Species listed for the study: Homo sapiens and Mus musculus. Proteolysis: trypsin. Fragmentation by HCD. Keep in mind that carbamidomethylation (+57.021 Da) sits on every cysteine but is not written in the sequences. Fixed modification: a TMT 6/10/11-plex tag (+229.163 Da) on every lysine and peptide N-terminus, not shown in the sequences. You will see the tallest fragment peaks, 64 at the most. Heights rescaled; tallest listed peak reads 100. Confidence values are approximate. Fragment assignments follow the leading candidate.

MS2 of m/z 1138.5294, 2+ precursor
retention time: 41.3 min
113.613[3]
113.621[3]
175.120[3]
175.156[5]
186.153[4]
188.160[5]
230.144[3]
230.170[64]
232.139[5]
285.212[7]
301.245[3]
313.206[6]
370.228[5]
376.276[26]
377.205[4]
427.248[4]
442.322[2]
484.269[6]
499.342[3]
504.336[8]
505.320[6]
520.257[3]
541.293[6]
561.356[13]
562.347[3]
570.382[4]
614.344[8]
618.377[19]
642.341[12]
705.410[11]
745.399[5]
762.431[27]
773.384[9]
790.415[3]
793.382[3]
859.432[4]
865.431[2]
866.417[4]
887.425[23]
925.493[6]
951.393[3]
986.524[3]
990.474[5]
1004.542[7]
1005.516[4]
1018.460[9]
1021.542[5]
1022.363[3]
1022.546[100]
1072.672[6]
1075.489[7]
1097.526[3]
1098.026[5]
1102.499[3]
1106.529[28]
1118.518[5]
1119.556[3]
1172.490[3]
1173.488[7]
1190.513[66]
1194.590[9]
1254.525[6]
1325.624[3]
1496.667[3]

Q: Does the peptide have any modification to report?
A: Yes, the peptide has oxidation on M1.

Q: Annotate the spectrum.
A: y(1) +K 376.276, y(2) +Q 504.336, y(3) +G 561.356, y(4) +G 618.377, y(5) +S 705.410, y(6) +G 762.431, y(7) +Y 925.493, y(8) +P 1022.546, y(10) +GD 1194.590, y(11) +M 1325.624, b(1) +M(ox) 377.205, y(6)-NH3 745.399, y(8)-H2O 1004.542, y(8)-NH3 1005.516, y(9)-H2O 1119.556, b(2)-CH4SO 370.228, b(3)-CH4SO 427.248, b(4)-CH4SO 484.269, b(5)-CH4SO 541.293, b(6)-CH4SO 642.341, b(7)-CH4SO 773.384, b(8)-CH4SO 887.425, b(9)-CH4SO 1018.460, b(10)-CH4SO 1075.489, b(11)-CH4SO 1190.513, parent-CH4SO++ 1106.529, cleaved tag 230.170

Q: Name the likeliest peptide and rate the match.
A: M(ox)GGGGTMNMGDPYGSGGQK
Confidence: 90%
Alternatives: MGGGGTM(ox)NMGDPYGSGGQK (5%)

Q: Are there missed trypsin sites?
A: Zero missed sites.

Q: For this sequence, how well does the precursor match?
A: A theoretical m/z of 1138.5291 puts the error at +0.2 ppm.

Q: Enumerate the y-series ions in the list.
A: y1, y2, y3, y4, y5, y6, y7, y8, y10 and y11.

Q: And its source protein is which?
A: Splicing factor, proline- and glutamine-rich (Sfpq, Q8VIJ6, Mus musculus), residues 604 to 622.